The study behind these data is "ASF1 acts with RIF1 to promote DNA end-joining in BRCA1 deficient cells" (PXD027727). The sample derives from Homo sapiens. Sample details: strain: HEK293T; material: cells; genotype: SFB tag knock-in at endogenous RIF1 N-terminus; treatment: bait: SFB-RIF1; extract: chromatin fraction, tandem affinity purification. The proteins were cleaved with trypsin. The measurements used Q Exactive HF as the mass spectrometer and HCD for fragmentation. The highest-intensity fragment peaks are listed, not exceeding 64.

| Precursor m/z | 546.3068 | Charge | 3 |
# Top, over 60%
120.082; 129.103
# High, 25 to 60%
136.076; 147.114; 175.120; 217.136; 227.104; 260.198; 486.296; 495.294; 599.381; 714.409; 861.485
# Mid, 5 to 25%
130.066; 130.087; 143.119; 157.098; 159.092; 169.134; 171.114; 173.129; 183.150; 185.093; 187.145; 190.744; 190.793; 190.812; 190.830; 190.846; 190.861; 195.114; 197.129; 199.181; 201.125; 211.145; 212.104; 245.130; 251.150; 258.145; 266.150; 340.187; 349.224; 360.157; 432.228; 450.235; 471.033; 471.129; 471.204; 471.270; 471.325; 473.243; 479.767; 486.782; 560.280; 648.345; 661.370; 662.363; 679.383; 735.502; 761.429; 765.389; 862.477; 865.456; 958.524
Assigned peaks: 147.114 [y1] | 260.198 [y2] | 486.296 [y4] | 599.381 [y5] | 714.409 [y6] | 861.485 [y7] | 958.524 [y8] | 479.767 [y8 2+] | 495.294 [b5] | 679.383 [b7] | 340.187 [b7 2+] | 129.103 [y1-H2O] | 130.087 [y1-NH3] | 661.370 [b7-H2O] | 662.363 [b7-NH3] | 266.150 [PPA internal] | 360.157 [PFD internal] | 450.235 [PPAPS internal] | 473.243 [PFDL internal] | 120.082 [immonium F]
Peptide call: KTPPAPSPFDLPELK - high, 99%
Chemical formula: C77H121N17O22
Monoisotopic mass: 1635.8872 Da
Explained intensity: 50%
Bond coverage: 8 of 14
Precursor neutral mass: 1635.899 Da
Residues the ladder does not order: K1-A5, P6-S7, P12-E13